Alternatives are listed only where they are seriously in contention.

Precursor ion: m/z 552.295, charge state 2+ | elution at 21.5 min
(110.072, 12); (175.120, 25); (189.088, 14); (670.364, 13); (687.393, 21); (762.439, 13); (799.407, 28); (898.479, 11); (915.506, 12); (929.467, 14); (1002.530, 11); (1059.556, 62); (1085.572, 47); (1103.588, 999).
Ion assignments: 1103.59 = parent; 799.41 = y6-NH3; 175.12 = y1; 687.39 = y5; 929.47 = b8; 189.09 = b2; 670.36 = y5-NH3; 915.51 = y7; 1002.53 = y8; 898.48 = y7-NH3
What it could be:
1. TSVEQVRER (prob. 90%)
Calculated mass: 1102.5731 Da | Bond coverage: 4 of 8 | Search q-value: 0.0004 | Source protein: Inactive histone-lysine N-methyltransferase 2E (KMT2E, Q8IZD2) | Organism: Homo sapiens | Neutral mass: 1102.575 Da | Order not fixed by the main ion series: V3-E4, Q5-E8

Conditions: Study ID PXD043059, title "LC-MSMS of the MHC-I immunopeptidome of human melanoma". The sample originates from Homo sapiens. Recorded for this sample: extract: MHC class I immunoprecipitated peptides. Data were acquired on peptides that had not been treated with a protease. What were the spectra measured on? orbitrap.